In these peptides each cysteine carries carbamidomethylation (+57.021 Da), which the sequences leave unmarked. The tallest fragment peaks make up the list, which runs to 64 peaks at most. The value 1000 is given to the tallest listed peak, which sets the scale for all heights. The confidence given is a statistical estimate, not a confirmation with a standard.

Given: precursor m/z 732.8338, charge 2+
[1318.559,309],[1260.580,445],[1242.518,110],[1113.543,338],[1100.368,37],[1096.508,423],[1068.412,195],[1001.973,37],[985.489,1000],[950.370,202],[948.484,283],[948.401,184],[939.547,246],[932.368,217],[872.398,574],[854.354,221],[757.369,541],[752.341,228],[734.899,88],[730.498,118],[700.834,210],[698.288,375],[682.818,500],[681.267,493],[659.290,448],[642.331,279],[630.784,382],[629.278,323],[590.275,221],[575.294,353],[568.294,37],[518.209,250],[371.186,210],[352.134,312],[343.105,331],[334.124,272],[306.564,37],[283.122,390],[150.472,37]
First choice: FGM(ox)GALDDMNHLK, secure
Monoisotopic mass: 1463.6537 Da
Precursor mass error: -0.5 ppm
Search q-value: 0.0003
From protein: DNA-directed RNA polymerase subunit beta (rpoB, Q3C1G7)
Residues: 298-310
Residues the ladder does not order: G4-A5, M9-N10, H11-L12
Peaks accounted for:
[1318.559,309] <b12>,[1260.580,445] <y11>,[1242.518,110] <?>,[1113.543,338] <y10>,[1100.368,37] <?>,[1096.508,423] <y10-NH3>,[1068.412,195] <b10>,[1001.973,37] <?>,[985.489,1000] <y8>,[950.370,202] <?>,[948.484,283] <?>,[948.401,184] <?>,[939.547,246] <?>,[932.368,217] <?>,[872.398,574] <y7>,[854.354,221] <?>,[757.369,541] <y6>,[752.341,228] <?>,[734.899,88] <?>,[730.498,118] <?>,[700.834,210] <prec-CH4SO²⁺>,[698.288,375] <?>,[682.818,500] <?>,[681.267,493] <?>,[659.290,448] <y12²⁺>,[642.331,279] <y5>,[630.784,382] <y11²⁺>,[629.278,323] <?>,[590.275,221] <?>,[575.294,353] <?>,[568.294,37] <?>,[518.209,250] <?>,[371.186,210] <?>,[352.134,312] <b3>,[343.105,331] <?>,[334.124,272] <b3-H2O>,[306.564,37] <?>,[283.122,390] <?>,[150.472,37] <?>

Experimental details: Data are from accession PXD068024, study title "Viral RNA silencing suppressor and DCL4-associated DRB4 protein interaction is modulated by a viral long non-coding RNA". The material is from Nicotiana benthamiana. Recorded for this sample: material: leaf; treatment: TurboID-EYFP-p14 (bait); extract: streptavidin enrichment of biotinylated proteins; dose: 200 µM biotin; time: 40 h post-infiltration plus 6 h biotin; method: timsTOF Pro 2, DDA. Enzyme used for proteolysis: trypsin.